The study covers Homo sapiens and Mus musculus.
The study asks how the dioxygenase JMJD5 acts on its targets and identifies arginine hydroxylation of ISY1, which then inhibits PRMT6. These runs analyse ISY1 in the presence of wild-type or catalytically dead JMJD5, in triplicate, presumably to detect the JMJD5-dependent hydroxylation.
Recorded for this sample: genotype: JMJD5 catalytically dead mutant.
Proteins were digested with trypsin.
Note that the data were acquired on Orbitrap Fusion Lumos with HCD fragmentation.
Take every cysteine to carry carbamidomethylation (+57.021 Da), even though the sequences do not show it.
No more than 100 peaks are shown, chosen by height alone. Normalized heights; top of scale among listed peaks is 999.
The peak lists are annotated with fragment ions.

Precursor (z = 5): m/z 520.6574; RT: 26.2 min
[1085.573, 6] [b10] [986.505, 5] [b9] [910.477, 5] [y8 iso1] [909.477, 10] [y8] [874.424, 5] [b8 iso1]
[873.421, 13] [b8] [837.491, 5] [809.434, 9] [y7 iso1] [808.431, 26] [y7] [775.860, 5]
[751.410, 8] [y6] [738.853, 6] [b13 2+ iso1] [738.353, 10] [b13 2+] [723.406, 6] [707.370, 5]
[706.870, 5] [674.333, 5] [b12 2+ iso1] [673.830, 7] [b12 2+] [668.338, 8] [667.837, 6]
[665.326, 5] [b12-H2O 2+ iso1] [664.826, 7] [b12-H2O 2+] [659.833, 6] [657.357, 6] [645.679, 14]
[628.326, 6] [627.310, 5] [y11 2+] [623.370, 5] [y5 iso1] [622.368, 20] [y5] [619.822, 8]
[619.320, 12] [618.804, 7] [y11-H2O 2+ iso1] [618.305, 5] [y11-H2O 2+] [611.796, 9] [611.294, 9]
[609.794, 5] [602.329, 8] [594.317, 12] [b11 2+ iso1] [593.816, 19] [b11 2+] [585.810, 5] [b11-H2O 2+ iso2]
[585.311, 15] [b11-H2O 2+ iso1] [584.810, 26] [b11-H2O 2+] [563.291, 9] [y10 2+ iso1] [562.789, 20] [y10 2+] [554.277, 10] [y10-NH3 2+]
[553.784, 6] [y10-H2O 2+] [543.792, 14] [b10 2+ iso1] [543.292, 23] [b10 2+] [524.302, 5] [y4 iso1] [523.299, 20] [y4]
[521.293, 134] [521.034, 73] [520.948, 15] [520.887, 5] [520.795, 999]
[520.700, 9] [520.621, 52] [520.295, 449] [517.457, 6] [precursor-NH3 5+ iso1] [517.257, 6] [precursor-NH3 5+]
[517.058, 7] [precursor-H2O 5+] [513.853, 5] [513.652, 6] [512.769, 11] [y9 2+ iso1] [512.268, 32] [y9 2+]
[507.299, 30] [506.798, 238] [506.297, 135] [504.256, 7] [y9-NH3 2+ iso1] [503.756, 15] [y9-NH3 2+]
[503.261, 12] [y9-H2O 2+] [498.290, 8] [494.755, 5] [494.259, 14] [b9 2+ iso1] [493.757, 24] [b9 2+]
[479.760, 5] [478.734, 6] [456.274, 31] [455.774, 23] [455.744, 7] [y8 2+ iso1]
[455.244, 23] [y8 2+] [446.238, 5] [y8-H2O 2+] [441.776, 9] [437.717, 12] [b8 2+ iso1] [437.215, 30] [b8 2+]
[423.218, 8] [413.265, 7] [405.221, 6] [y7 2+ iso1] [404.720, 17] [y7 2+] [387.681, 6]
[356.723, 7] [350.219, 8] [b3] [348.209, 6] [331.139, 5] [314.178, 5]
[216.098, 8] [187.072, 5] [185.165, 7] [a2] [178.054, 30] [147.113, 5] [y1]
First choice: VLHEAEGHIVTCETNTGEVYRGK
Estimated confidence: almost certain
Mods: only the fixed ones
Monoisotopic mass: 2598.2496 Da
Precursor error: +0.4 ppm
Intensity explained: 20%
Bonds covered: 14 of 22
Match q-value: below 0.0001
Observed mass: 2598.251 Da
Order not shown by the fragments: V1-H3, E4-H8, Y20-G22